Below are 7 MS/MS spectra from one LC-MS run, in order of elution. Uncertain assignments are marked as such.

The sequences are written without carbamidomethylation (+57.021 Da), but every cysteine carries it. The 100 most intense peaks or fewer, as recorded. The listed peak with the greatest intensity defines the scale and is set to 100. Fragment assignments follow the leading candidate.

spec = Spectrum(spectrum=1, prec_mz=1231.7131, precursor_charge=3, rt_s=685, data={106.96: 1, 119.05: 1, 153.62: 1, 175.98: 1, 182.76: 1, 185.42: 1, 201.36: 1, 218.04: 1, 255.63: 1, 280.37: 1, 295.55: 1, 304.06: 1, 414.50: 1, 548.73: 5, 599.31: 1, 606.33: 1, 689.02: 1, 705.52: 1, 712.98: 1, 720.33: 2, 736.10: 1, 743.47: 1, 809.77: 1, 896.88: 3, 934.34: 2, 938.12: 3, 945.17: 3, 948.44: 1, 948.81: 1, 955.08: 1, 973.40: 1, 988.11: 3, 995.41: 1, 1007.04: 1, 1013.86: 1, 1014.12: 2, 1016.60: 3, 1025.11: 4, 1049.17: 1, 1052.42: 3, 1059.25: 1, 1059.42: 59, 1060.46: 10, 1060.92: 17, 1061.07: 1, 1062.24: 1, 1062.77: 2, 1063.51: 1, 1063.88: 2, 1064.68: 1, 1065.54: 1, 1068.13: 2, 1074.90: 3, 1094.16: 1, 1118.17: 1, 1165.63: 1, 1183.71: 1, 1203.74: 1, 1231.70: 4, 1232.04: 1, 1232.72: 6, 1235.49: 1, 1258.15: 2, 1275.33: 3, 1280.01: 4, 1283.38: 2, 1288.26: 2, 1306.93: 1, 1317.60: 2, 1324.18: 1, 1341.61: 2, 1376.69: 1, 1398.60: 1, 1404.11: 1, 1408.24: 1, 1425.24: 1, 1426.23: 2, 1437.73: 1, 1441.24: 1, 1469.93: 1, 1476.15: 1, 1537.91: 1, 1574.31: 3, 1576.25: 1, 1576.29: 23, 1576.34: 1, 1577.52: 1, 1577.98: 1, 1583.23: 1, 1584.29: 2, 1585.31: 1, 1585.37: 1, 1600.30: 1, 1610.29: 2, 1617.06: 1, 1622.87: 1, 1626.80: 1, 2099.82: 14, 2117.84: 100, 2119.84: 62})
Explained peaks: nothing assigned
Rank 1: no reliable match

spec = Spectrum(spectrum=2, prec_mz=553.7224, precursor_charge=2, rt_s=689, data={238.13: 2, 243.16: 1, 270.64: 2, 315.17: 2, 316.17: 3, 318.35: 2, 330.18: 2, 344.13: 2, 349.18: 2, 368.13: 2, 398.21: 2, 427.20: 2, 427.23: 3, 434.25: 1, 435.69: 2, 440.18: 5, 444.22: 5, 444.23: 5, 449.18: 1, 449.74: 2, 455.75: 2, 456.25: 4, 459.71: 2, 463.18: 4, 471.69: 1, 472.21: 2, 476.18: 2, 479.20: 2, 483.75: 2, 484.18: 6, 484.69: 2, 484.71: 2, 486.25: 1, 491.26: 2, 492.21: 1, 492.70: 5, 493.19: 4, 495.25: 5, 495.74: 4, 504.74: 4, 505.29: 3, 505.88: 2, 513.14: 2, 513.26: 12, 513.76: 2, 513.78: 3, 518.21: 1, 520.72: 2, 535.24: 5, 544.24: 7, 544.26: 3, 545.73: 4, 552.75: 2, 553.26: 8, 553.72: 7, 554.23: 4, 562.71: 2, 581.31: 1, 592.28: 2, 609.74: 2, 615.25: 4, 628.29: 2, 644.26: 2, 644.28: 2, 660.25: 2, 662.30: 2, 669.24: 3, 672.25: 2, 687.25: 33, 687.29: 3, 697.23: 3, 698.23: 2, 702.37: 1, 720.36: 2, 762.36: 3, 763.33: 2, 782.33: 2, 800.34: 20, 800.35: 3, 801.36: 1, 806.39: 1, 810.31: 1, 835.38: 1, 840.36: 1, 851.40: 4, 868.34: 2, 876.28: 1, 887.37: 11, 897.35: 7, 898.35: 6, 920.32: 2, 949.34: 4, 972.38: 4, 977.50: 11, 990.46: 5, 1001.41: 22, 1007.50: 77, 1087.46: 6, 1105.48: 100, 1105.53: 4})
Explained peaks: nothing assigned
Rank 1: not identified

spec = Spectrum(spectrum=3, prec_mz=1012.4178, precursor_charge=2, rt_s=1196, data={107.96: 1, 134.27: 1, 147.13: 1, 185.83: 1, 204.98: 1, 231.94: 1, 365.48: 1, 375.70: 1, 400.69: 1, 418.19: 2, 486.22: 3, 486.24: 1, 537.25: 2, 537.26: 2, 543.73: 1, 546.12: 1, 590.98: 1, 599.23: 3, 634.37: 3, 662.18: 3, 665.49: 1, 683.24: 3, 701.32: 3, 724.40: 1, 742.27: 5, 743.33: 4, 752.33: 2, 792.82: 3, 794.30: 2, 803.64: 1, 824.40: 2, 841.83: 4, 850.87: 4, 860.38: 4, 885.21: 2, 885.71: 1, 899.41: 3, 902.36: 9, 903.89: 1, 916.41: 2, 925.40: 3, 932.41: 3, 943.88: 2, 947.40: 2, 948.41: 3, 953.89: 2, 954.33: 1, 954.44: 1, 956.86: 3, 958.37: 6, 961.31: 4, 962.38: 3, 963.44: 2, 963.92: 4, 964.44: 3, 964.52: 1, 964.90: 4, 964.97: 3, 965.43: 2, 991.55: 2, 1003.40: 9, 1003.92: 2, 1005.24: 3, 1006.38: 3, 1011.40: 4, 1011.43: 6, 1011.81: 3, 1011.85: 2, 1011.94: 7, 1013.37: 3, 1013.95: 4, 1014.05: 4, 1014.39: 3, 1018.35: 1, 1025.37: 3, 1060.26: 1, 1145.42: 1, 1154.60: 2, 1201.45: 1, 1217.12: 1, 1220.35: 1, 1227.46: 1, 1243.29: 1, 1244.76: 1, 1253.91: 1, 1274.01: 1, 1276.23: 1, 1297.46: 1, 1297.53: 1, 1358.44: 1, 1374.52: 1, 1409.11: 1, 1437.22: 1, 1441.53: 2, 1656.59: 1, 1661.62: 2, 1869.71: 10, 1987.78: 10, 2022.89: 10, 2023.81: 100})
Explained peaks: 537.25 (y5), 752.33 (y7), 1661.62 (y15), 742.27 (b6), 958.37 (b8), 1201.45 (b10), 902.36 (b16²⁺), 418.19 (y4-H2O), 860.38 (b8-H3PO4), 903.89 (b17-H3PO4²⁺), 943.88 (b17-H2O²⁺), 1003.40 (parent-H2O²⁺), 2023.81 (parent)
Rank 1: KFSPS[+79.9663]DTDENATNTQSTT
Certainty: 0.45
Other possibilities: KFS[+79.9663]PSDTDENATNTQSTT 0.40; KFSPSDT[+79.9663]DENATNTQSTT 0.05
Same sequence; the site is what is uncertain.
Taxon: Homo sapiens

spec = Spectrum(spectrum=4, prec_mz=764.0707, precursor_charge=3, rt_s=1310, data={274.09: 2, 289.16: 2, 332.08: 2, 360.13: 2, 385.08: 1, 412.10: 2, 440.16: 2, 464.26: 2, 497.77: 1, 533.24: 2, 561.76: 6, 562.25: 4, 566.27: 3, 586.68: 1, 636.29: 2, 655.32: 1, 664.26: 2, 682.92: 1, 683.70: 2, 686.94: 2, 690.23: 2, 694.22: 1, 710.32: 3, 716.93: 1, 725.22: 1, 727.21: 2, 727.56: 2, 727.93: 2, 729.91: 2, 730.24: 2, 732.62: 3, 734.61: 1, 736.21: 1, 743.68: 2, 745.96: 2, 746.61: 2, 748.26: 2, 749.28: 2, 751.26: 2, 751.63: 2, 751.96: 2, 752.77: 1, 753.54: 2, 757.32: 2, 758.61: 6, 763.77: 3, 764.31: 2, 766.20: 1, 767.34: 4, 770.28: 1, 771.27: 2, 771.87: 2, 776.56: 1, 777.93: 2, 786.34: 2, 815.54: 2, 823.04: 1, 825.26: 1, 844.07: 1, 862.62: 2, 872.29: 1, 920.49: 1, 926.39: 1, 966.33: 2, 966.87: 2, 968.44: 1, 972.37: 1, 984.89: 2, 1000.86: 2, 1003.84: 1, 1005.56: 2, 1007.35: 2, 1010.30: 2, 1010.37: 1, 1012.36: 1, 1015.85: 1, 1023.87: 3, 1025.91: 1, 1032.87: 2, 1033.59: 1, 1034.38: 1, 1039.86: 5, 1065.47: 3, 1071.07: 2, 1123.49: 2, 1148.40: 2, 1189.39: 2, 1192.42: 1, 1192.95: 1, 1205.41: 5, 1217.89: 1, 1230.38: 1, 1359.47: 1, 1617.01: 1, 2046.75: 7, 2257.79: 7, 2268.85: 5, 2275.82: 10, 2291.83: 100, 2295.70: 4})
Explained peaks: nothing assigned
Rank 1: unidentified

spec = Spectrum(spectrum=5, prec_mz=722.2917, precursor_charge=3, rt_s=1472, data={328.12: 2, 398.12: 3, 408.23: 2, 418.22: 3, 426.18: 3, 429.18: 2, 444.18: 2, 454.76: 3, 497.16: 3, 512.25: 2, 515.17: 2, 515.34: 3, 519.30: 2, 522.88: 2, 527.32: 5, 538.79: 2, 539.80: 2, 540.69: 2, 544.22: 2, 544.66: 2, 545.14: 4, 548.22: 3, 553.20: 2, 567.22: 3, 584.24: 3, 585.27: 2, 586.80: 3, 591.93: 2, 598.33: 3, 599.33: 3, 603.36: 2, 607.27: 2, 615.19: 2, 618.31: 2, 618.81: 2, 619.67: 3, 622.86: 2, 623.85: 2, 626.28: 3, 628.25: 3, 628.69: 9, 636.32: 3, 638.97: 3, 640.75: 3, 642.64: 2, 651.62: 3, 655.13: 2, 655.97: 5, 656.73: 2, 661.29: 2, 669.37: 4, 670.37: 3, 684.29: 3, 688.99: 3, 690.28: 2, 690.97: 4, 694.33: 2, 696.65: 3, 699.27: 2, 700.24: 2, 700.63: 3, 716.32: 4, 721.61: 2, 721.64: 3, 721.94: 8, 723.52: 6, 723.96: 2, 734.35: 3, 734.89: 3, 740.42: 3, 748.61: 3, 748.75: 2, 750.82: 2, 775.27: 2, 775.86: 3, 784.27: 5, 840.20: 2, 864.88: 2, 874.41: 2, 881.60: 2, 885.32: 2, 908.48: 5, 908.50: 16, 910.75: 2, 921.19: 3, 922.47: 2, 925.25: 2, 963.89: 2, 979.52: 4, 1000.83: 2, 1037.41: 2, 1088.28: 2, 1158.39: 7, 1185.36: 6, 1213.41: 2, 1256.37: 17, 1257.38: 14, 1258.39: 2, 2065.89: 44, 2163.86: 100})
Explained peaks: nothing assigned
Rank 1: no reliable match

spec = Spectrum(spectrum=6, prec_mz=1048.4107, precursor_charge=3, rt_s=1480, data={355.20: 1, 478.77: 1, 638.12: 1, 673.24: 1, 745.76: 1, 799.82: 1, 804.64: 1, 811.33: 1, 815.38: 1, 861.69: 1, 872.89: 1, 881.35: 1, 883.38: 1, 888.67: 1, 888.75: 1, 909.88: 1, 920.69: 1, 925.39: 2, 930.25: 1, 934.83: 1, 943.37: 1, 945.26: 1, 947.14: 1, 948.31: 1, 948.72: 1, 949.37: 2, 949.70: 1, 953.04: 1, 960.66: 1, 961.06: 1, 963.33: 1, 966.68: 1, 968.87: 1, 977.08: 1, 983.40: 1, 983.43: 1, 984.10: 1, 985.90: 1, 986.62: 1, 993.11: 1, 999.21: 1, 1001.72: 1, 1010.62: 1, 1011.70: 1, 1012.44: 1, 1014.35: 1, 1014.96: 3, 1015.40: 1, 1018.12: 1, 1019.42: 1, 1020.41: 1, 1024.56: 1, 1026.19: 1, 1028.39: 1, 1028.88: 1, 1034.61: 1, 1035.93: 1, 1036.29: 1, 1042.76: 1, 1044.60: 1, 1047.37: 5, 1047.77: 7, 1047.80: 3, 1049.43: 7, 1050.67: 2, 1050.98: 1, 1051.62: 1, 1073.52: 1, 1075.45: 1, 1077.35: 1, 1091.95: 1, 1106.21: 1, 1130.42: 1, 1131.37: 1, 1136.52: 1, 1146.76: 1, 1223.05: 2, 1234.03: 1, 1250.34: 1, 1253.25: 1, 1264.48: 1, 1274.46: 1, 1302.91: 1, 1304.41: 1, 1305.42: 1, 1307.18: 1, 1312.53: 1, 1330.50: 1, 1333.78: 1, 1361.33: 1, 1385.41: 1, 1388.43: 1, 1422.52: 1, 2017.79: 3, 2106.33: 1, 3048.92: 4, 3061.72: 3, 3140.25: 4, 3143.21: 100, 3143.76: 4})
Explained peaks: nothing assigned
Rank 1: not identified

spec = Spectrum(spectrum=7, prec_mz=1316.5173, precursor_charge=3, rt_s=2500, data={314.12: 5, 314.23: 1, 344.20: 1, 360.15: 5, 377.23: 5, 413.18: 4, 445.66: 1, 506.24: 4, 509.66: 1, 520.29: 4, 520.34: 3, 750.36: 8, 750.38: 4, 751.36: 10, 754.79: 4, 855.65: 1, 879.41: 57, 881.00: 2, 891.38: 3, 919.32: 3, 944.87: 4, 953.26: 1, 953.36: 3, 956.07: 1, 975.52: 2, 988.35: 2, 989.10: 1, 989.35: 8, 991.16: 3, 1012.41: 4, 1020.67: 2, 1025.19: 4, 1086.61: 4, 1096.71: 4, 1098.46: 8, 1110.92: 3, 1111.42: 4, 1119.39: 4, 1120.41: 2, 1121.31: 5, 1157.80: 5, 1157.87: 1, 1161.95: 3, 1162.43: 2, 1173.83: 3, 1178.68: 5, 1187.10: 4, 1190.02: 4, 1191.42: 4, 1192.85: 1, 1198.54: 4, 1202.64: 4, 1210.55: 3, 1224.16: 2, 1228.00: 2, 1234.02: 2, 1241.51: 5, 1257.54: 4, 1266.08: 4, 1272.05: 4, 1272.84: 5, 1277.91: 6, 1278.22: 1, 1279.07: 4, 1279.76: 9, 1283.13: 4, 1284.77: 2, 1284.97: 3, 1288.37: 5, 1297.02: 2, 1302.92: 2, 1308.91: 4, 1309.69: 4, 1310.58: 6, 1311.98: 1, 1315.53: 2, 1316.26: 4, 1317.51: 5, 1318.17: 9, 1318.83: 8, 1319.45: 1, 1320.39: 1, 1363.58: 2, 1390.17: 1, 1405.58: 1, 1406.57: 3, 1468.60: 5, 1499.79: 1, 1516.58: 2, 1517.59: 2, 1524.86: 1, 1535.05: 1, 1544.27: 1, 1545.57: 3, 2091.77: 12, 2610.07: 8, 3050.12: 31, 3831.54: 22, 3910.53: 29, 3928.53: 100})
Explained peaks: nothing assigned
Rank 1: no confident match

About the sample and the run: The sample was taken from Homo sapiens. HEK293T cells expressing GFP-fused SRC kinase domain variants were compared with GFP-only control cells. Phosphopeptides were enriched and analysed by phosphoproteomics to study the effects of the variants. Conditions of this sample: strain: HEK293T; material: cell lysate; extract: TiO2 phosphopeptide enrichment. Digestion of the proteins employed trypsin.